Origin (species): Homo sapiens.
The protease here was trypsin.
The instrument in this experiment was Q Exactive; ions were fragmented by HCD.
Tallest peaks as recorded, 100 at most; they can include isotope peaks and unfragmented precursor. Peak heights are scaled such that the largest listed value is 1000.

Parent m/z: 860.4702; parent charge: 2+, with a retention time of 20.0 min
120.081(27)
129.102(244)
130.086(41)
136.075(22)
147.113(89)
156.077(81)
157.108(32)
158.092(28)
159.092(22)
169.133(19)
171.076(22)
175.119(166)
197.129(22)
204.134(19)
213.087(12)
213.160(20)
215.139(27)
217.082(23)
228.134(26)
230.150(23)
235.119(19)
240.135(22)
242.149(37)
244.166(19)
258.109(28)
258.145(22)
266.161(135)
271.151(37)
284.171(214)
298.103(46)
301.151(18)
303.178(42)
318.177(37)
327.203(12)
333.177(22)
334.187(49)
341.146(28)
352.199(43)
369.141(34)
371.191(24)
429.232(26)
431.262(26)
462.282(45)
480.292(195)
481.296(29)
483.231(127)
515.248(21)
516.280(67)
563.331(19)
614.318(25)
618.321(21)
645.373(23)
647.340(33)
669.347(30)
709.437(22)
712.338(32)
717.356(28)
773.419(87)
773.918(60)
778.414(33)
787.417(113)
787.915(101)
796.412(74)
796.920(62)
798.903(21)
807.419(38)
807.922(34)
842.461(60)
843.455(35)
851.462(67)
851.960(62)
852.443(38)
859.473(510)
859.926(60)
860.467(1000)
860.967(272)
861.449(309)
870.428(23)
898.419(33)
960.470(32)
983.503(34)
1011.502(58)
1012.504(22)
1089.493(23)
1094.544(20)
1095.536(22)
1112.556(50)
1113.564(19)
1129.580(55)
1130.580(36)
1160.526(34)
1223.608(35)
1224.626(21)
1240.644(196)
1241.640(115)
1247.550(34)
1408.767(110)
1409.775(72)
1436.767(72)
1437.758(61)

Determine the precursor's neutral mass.
The calculation (m/z − 1.00728) × 2 returns 1718.926 Da.

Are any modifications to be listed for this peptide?
No, none.

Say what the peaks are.
147.113: y1; 284.171: y2; 480.292: y4; 709.437: y6; 271.151: b2; 483.231: b4; 712.338: b6; 898.419: b7; 1011.502: b8; 1112.556: b9; 1240.644: b10; 669.347: b11 2+; 1436.767: b12; 787.417: b13 2+; 129.102: y1-H2O; 130.086: y1-NH3; 266.161: y2-H2O; 462.282: y4-H2O; 773.419: y13-H2O 2+; 1094.544: b9-H2O; 1223.608: b10-NH3; 778.414: b13-H2O 2+; 870.428: a7; 983.503: a8; 1408.767: a12; 851.462: precursor-H2O 2+; 860.467: precursor 2+; 327.203: TKP internal; 334.187: PVH internal; 159.092: Imm-W; 481.296: y4 13C; 773.918: y13-H2O 2+ 13C; 787.915: b13 2+ 13C; 851.960: precursor-H2O 2+ 13C; 860.967: precursor 2+ 13C; 1012.504: b8 13C; 1113.564: b9 13C; 1241.640: b10 13C; 1409.775: a12 13C; 1437.758: b12 13C

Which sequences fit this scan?
RNPDTQWITKPVHK
Certainty: 0.99
Other candidates: none

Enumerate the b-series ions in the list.
b2, b4, b6, b7, b8, b9, b10, b11, b12 and b13.